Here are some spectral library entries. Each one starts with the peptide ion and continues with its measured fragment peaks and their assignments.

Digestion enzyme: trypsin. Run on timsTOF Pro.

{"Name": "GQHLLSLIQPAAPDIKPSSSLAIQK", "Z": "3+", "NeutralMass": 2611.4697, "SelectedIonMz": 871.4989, "m_z": [323.145, 436.226, 544.316, 549.314, 579.832, 618.330, 721.431, 731.414, 749.426, 862.511, 930.520, 933.028, 990.569, 1171.701, 1229.694, 1383.781, 1622.912, 1682.950, 1750.961, 1977.134, 2064.168, 2177.252, 2290.330, 2339.338, 2427.388, 2594.450, 2612.467, 2612.563], "I": [13, 39, 12, 44, 14, 17, 14, 26, 29, 30, 58, 27, 57, 20, 13, 82, 81, 11, 25, 34, 90, 78, 43, 13, 112, 25, 1000, 20], "ion": ["b3", "b4", "b10²⁺", "b5", "b11²⁺", "b6-H2O", "a7", "b7-H2O", "b7", "b8", "y9", "", "b9", "y11", "b12", "y13", "y16", "b16", "y17", "y19", "y20", "y21", "y22", "", "y23", "", "parent", ""]}
Posterior probability: 99%

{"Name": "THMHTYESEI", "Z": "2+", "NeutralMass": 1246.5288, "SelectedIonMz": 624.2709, "m_z": [239.115, 243.129, 265.120, 269.109, 300.132, 352.141, 358.159, 370.150, 370.163, 372.167, 372.672, 377.158, 377.662, 380.138, 388.154, 393.187, 436.686, 463.190, 471.200, 473.200, 479.215, 480.209, 491.182, 507.213, 515.210, 541.295, 545.226, 550.243, 556.222, 564.242, 564.250, 574.252, 581.270, 590.246, 608.257, 618.259, 634.264, 645.937, 662.256, 699.317, 719.292, 743.340, 748.294, 748.400, 754.316, 771.318, 799.308, 842.459, 854.358, 860.326, 872.382, 878.335, 882.354, 900.363, 951.380, 959.402, 969.388, 987.398, 1055.431, 1069.431, 1097.436, 1098.437, 1116.441, 1117.447], "I": [219, 89, 79, 73, 73, 81, 90, 282, 259, 78, 99, 121, 126, 73, 154, 80, 160, 75, 106, 79, 201, 95, 78, 519, 78, 90, 134, 76, 105, 116, 125, 83, 126, 522, 559, 93, 96, 79, 275, 140, 129, 162, 191, 136, 128, 382, 138, 113, 100, 85, 146, 112, 382, 844, 108, 133, 1000, 702, 79, 123, 265, 284, 243, 250], "ion": ["b2", "y2-H2O", "int(TY)", "", "", "b3-H2O", "", "b3", "", "", "", "b6-H2O²⁺", "", "", "", "", "", "", "", "", "a4", "", "", "b4", "", "", "", "", "", "", "", "", "", "b5-H2O", "b5", "", "", "", "", "", "", "", "", "", "", "b6", "", "", "", "", "", "", "b7-H2O", "b7", "", "a8", "b8-H2O", "b8", "", "", "", "b9-H2O", "b9", "b9 13C"]}
Posterior probability: 99%

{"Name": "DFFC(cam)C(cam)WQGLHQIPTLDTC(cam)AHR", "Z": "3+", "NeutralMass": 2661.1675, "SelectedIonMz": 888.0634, "m_z": [235.106, 263.100, 410.168, 427.199, 436.229, 535.712, 537.252, 542.204, 543.243, 549.312, 550.316, 570.199, 635.213, 639.219, 644.290, 651.795, 652.296, 665.792, 677.374, 730.228, 750.370, 759.320, 809.905, 850.710, 856.374, 863.446, 872.398, 910.400, 916.306, 973.444, 1070.443, 1070.502, 1083.565, 1183.509, 1183.605, 1217.493, 1311.635, 1331.563, 1448.703, 1479.582, 1546.662, 1564.673, 1592.666, 1618.815, 1689.739, 1728.839, 1746.867, 1886.986, 1932.942, 1974.994, 2075.961, 2092.974, 2145.994, 2170.114, 2252.013, 2253.000, 2361.628, 2382.041, 2400.072, 2556.120, 2645.147, 2663.166, 2665.361, 2667.460], "I": [84, 85, 80, 77, 62, 68, 31, 32, 39, 48, 49, 39, 47, 41, 152, 45, 58, 32, 72, 50, 34, 129, 106, 46, 28, 33, 73, 54, 70, 78, 34, 844, 39, 50, 32, 51, 30, 62, 99, 153, 40, 155, 164, 193, 35, 157, 149, 44, 272, 69, 104, 467, 52, 92, 276, 1000, 45, 96, 765, 56, 101, 310, 62, 38], "ion": ["a2", "b2", "b3", "", "int(QGLH)", "", "", "a4", "y4", "", "", "b4", "", "", "y5", "", "", "", "", "b5", "", "y6", "y14²⁺", "", "", "", "y7", "", "b6", "y8", "", "y9", "", "", "", "", "y11", "", "y12", "b11", "", "a12", "b12", "y14", "b13", "y15-H2O", "y15", "", "y16", "", "y17-NH3", "y17", "", "", "", "y18", "", "y19-H2O", "y19", "", "", "", "", ""]}
Posterior probability: 99%